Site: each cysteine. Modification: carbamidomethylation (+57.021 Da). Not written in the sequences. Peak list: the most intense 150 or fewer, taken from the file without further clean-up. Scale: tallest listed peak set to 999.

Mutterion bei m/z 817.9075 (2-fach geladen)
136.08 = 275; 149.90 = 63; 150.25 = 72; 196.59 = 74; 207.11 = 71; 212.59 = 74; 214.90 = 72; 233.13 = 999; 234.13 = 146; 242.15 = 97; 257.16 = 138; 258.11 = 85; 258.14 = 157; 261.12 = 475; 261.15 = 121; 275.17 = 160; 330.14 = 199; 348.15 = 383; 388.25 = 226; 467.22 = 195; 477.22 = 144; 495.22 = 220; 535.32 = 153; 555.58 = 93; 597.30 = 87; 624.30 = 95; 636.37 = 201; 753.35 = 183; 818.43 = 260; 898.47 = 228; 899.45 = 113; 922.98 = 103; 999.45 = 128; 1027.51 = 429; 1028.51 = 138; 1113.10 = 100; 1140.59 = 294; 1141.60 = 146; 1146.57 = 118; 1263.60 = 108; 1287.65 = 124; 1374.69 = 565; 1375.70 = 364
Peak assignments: imm Y at 136.08; a2 at 233.13; a2 13C at 234.13; int IQ at 242.15; y2-H2O at 257.16; y2-NH3 at 258.14; b2 at 261.12; y2 at 275.17; b3-H2O at 330.14; b3 at 348.15; y3 at 388.25; a4 at 467.22; b4 at 495.22; y4 at 535.32; y5 at 636.37; b8 at 999.45; y8 at 1027.51; y8 13C at 1028.51; y9 at 1140.59; y9 13C at 1141.60; y10 at 1287.65; y11 at 1374.69; y11 13C at 1375.70
Peptide call: PYSFIEFDTFIQK
Confidence: 99%
Not ruled out: none
Chemical formula: C80H111N15O22
Intensity explained: 73%
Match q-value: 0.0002
Protein's organism: Homo sapiens
Neutral mass: 1633.800 Da

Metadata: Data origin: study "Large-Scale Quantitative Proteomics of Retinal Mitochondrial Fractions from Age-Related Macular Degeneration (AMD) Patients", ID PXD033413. This one is from Homo sapiens. Sample details: material: retinal pigment epithelium, organelle-enriched fraction; clinical group: early AMD (Minnesota Grading System stage 2). Digestion was done with trypsin. The instrument used was Orbitrap Fusion Lumos.